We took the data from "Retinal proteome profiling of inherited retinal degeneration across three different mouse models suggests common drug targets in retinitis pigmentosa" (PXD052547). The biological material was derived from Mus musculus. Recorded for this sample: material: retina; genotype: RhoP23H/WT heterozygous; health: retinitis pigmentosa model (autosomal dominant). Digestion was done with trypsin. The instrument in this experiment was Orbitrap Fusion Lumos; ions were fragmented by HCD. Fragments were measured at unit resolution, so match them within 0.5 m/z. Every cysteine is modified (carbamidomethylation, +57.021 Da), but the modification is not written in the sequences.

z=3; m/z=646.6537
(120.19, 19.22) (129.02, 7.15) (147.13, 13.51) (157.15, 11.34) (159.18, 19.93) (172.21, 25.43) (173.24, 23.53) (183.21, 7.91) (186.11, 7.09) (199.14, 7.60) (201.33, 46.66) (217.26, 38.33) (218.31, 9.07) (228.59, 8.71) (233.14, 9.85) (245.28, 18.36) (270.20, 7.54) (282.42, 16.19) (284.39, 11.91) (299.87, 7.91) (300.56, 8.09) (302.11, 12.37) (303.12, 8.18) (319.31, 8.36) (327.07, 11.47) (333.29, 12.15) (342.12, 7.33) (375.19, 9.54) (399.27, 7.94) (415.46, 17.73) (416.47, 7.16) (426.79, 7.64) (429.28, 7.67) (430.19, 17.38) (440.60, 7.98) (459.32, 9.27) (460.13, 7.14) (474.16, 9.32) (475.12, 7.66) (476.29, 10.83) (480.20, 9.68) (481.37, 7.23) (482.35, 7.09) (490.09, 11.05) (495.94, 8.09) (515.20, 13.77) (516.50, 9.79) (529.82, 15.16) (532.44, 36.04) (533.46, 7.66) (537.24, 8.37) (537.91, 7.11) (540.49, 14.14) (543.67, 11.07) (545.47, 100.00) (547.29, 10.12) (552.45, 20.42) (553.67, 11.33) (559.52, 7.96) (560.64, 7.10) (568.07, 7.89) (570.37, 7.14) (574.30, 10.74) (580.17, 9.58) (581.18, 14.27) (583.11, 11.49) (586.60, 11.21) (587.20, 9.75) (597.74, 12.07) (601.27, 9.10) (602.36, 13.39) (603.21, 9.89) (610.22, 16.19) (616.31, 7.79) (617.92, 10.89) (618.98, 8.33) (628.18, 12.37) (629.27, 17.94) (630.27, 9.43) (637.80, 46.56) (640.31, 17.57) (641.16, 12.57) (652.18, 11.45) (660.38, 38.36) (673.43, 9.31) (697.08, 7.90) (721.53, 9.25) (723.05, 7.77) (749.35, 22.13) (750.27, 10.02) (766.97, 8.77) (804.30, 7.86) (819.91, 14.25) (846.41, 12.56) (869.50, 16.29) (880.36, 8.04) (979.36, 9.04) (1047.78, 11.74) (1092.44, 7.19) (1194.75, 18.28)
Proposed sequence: ISVGSDADLVIWDPDSVK, carrying a sodium ion in place of a proton (+21.982 Da) at an undetermined site (90%)
Organism: Mus musculus
Matched peaks: 147.13 -> y1, 159.18 -> imm W, 183.21 -> b2-H2O, 201.33 -> b2, 333.29 -> y3, 529.82 -> y9++, 537.91 -> b11-H2O++, 545.47 -> y5, 581.18 -> b6, 586.60 -> y10++, 660.38 -> y6, 749.35 -> b8-H2O, 750.27 -> b8-H2O M+1, 819.91 -> y15++, 846.41 -> y7, 869.50 -> y16++, 880.36 -> b9